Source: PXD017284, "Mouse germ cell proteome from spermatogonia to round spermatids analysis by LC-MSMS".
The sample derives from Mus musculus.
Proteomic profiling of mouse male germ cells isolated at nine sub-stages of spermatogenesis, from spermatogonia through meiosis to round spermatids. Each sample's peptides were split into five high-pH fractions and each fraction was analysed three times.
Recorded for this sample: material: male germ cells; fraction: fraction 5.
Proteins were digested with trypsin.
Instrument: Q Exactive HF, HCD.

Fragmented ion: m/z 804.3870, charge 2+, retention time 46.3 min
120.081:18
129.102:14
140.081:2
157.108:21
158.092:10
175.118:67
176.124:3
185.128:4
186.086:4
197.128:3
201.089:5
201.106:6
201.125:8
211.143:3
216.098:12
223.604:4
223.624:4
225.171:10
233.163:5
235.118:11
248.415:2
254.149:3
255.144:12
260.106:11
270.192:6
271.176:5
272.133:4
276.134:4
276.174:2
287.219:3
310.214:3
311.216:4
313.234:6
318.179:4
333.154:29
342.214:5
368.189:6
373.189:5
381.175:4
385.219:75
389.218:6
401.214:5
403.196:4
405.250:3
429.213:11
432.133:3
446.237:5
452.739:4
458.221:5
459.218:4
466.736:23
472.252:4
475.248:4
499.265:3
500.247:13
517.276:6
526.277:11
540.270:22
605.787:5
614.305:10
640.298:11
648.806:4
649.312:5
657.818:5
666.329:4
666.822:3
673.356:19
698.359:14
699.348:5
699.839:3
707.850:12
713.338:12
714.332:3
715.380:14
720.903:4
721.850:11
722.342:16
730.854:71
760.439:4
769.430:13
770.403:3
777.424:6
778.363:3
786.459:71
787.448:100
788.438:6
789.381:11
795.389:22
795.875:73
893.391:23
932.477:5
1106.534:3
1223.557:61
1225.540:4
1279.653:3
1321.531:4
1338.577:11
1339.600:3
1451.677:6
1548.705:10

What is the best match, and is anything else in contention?
RLDSSRPHFMSQF [near certain]

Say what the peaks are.
- y3+, 381.175
- y7+, 893.391
- y10+, 1223.557
- y11+, 1338.577
- y12+, 1451.677
- b2+, 270.192
- b3+, 385.219
- b4+, 472.252
- b6+, 715.380
- b8++, 475.248
- b10++, 614.305
- b11++, 657.818
- b12++, 721.850
- y2-H2O+, 276.134
- b3-NH3+, 368.189
- b6-NH3+, 698.359
- b8-NH3+, 932.477
- b8-NH3++, 466.736
- b9-NH3++, 540.270
- b10-NH3++, 605.787
- b11-H2O++, 648.806
- b11-NH3++, 649.312
- b12-NH3++, 713.338
- parent-H2O++, 795.389
- parent-NH3++, 795.875
- imm. F, 120.081

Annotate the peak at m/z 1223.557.
What appears at m/z 1223.557 is y10+, namely the last 10 residues (SSRPHFMSQF), charge 1+.